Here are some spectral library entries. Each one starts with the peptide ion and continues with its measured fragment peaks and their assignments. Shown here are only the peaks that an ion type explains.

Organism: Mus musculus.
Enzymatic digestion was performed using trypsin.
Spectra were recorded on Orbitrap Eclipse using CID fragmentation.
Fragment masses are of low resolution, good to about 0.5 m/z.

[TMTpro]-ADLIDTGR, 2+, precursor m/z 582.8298
175.17 8 y1
333.24 58 y3
491.19 20 b2
674.29 33 y6
832.40 100 b5
933.51 7 b6
990.44 11 b7
P(correct): 0.98